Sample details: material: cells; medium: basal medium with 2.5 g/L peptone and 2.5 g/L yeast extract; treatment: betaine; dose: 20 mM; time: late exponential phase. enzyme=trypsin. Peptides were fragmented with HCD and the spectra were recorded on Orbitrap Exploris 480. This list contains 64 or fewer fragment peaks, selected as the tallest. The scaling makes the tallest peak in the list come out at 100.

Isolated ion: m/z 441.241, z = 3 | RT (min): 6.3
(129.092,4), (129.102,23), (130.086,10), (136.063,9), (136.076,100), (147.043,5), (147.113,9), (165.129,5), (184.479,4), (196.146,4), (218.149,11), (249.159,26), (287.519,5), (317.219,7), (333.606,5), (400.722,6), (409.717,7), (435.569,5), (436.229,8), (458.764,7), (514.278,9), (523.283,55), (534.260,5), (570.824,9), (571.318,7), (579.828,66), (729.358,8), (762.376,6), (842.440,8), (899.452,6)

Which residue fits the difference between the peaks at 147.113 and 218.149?
Here the gap is 71.036, a match for alanine (A) with its residue mass of 71.037.

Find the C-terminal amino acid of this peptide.
K (lysine).

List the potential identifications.
YLERAEKDVAK
How sure: 0.99

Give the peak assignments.
- y(1)-H2O, 129.102
- y(1)-NH3, 130.086
- imm(Y), 136.076
- y(1), 147.113
- y(2), 218.149
- a(2), 249.159
- y(3), 317.219
- prec-NH3+++, 435.569
- y(8)++, 458.764
- y(9)-H2O++, 514.278
- y(9)++, 523.283
- y(10)-H2O++, 570.824
- y(10)-NH3++, 571.318
- y(10)++, 579.828
- b(6), 762.376

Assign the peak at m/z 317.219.
That's y(3) at m/z 317.219, in other words the last 3 residues (VAK), charge 1+.

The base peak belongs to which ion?
Ion: imm(Y). m/z: 136.076. Corresponds to the immonium ion of tyrosine.

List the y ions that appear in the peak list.
y1, y2, y3, y8, y9 and y10.